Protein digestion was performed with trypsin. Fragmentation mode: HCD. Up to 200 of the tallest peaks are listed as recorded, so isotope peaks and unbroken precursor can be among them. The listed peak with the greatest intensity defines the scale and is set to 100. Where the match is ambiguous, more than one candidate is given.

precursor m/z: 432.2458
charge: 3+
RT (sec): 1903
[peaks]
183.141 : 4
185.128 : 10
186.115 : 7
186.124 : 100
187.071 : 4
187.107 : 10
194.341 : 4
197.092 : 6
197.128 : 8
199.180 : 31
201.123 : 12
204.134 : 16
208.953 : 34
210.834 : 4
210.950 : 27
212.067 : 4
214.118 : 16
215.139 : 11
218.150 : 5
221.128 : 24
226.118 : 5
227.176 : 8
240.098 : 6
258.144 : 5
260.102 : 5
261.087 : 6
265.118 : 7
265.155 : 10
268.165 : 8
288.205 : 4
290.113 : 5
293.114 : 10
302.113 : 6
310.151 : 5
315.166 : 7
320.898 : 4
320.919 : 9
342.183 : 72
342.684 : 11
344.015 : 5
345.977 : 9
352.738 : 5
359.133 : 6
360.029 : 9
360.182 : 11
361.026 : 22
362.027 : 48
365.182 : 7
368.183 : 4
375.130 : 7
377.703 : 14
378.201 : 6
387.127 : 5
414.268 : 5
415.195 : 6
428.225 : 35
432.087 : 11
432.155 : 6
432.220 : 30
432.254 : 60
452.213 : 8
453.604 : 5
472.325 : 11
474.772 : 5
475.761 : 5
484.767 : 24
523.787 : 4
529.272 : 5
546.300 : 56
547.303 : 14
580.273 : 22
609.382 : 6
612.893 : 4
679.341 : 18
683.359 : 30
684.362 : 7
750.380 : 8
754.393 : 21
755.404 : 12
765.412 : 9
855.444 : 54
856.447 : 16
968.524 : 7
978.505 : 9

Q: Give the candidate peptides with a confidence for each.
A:
  NVIITAHGNSLR (confidence 99%)

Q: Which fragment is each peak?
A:
y2 288.21
y5 546.30
y6 683.36
y6++ 342.18
y7 754.39
y7++ 377.70
y8 855.44
y8++ 428.23
y9 968.52
y9++ 484.77
b2 214.12
y5-NH3 529.27
y9-H2O++ 475.76
b2-NH3 197.09
a2 186.12
IT-H2O internal 197.13
II-CO internal 199.18
SL internal 201.12
IT internal 215.14
II internal 227.18
TAH internal 310.15
NSL internal 315.17
y6++ M+1 342.68
y7++ M+1 378.20
y5 M+1 547.30
y6 M+1 684.36
y7 M+1 755.40
y8 M+1 856.45

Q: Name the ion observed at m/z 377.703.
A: The peak at m/z 377.703 is the ion y7++, which here means the last 7 residues (AHGNSLR), charge 2+.

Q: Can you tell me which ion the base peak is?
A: The ion a2 gives the peak at m/z 186.124; it corresponds to the first 2 residues (NV), charge 1+, minus CO.